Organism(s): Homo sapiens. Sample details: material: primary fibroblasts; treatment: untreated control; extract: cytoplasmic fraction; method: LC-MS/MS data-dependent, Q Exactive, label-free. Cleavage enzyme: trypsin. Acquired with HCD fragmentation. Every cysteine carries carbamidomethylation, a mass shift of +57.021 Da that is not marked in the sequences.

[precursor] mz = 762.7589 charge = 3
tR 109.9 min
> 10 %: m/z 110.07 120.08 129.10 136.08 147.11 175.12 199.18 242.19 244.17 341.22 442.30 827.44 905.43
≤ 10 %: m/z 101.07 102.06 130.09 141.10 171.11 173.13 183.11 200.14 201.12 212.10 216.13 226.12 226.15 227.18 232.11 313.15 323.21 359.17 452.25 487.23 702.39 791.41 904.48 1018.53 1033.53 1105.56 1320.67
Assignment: ILKSPAGSIVHELNPNFQPPK (0.90)
PTMs: none; Chemical formula: C105H168N28O29; Mass error: +0.7 ppm; Matched intensity: 84%; Backbone bonds with an ion: 7 of 20; Precursor neutral mass: 2285.255 Da
What each peak is: imm. Q 101.07, imm. E 102.06, imm. H 110.07, imm. F 120.08, y1-H2O 129.10, y1-NH3 130.09, y1 147.11, y3++ 171.11, internal-SI-CO 173.13, internal-SI-H2O 183.11, a2 199.18, internal-SI 201.12, internal-NP 212.10, internal-KS 216.13, internal-QP 226.12, y2-H2O 226.15, b2 227.18, internal-LK 242.19, y2 244.17, internal-SPAG 313.15, y3-H2O 323.21, y3 341.22, internal-PNF 359.17, b4 442.30, y4-NH3 452.25, internal-PNFQ 487.23, y7 827.44, y11 1320.67